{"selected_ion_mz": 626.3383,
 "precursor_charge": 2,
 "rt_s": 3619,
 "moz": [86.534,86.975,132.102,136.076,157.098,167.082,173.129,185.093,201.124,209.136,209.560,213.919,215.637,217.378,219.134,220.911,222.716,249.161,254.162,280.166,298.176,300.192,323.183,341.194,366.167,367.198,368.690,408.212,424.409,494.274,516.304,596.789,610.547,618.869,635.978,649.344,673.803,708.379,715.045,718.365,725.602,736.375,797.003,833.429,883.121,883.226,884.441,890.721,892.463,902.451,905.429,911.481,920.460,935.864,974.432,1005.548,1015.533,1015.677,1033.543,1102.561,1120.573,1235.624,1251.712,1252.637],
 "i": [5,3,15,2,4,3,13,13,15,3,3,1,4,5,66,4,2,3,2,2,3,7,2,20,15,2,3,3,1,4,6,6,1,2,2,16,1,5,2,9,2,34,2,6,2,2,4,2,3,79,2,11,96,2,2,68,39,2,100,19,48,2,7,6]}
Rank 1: SPRPPNSPSISI
Confidence in the match: secure
Mods: none
Elemental formula: C54H90N16O18
Monoisotopic mass: 1250.6619 Da
Precursor mass error: +0.1 ppm
Share of listed intensity explained: 84%
Backbone bonds with an ion: 8 of 11
Source protein: Tensin-4 (TNS4, Q8IZW8)
Species: Homo sapiens
Precursor neutral mass: 1250.662 Da
Order not shown by the fragments: S1-P2, P4-N6
Matched peaks:
m/z 1033.543: b10
m/z 920.460: b9
m/z 902.451: b9-H2O
m/z 1005.548: a10
m/z 219.134: y2
m/z 1120.573: b11
m/z 1015.533: b10-H2O
m/z 736.375: b7
m/z 341.194: b3
m/z 1102.561: b11-H2O
m/z 649.344: b6
m/z 132.102: y1
m/z 201.124: y2-H2O
m/z 185.093: b2
m/z 911.481: y9
m/z 718.365: b7-H2O
m/z 833.429: b8
m/z 516.304: y5
m/z 708.379: a7
m/z 157.098: a2
m/z 892.463: a9
m/z 167.082: b2-H2O
m/z 368.690: b7²⁺
m/z 408.212: b8-H2O²⁺
m/z 298.176: int PSI
m/z 280.166: int PSI-H2O
m/z 254.162: int PR
m/z 323.183: b3-H2O

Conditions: The sample analysed here came from Homo sapiens. Experimental condition: material: lung tumor tissue; clinical group: non-small cell lung carcinoma; extract: MHC class I immunoprecipitation (W6/32), eluted peptides. The spectra come from peptides that were not subjected to protease digestion. The data come from orbitrap.